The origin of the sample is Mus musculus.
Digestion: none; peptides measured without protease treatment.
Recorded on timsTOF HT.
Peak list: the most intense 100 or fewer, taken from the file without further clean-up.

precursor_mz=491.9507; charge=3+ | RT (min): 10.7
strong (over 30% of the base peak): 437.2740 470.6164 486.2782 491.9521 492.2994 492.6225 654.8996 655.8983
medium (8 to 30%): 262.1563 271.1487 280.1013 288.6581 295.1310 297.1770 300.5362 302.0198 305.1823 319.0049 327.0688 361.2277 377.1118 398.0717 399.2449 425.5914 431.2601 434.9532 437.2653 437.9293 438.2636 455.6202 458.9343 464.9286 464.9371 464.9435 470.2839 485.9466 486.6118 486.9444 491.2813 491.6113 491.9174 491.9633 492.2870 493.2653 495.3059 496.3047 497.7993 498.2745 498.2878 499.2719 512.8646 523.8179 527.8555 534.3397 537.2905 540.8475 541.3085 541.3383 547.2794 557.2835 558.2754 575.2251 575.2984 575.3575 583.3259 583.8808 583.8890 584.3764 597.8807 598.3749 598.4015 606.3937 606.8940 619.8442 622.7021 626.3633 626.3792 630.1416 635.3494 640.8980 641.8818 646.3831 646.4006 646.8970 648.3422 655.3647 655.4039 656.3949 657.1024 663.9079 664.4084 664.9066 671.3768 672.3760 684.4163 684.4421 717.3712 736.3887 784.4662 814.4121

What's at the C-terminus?
That is methionine (M).

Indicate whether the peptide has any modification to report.
Yes, the peptide is modified: oxidation on M12.

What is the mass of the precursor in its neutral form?
1472.830 Da, where the mass equals 3 times (m/z − 1.00728).

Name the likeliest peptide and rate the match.
1) NRVQKLSRVINM[+15.9949], 99%

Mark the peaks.
280.10 is y2+, 648.34 is y5+, 271.15 is b2+, 498.27 is b4+, 626.38 is b5+, 541.34 is b9++, 597.88 is b10++, 654.90 is b11++, 717.37 is y6-H2O+, 784.47 is y7-CH4SO+, 305.18 is b5-NH3++, 361.23 is b6-H2O++, 646.38 is b11-NH3++, 470.28 is a4+, 470.62 is parent-CH4SO+++, 485.95 is parent-H2O+++, 486.28 is parent-NH3+++, 491.95 is parent+++, 486.61 is parent-NH3+++ isotope, 492.29 is parent+++ isotope, 655.40 is b11++ isotope